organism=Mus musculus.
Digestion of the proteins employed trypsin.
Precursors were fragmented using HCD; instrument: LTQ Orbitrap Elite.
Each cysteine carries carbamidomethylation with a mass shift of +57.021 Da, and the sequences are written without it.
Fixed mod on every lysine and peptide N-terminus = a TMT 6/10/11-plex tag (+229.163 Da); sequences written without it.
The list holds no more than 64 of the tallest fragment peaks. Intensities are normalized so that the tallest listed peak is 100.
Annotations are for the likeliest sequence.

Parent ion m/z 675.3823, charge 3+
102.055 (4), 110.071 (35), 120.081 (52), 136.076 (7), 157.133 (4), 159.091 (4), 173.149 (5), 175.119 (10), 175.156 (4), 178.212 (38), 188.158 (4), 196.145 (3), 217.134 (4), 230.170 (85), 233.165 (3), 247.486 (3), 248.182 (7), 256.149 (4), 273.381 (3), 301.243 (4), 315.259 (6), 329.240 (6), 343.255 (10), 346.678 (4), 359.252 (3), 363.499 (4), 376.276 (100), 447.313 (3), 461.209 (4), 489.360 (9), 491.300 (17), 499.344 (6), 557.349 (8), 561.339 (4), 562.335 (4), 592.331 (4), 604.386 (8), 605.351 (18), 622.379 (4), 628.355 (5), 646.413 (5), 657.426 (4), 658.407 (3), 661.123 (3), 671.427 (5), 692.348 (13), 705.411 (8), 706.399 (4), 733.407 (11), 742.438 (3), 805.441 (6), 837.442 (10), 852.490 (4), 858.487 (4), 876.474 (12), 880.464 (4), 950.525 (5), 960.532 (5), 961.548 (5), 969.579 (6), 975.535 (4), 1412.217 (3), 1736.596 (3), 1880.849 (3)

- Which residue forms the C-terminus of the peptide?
  Residue: arginine (R).

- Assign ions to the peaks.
  230.17 → intact tag
120.08 → F immonium
692.35 → b4
876.47 → b6
175.12 → y1
837.44 → y7
805.44 → b5
950.53 → y8
975.54 → b7
561.34 → y5
102.06 → E immonium

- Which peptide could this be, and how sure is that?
  1. TVM(+15.99)DLAVVLFETATLR | near certain, 98%

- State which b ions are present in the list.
  b4, b5, b6 and b7.

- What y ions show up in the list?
  y1, y5, y7 and y8.

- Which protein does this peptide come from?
  Endoplasmin (Hsp90b1, P08113), residues 709 to 724.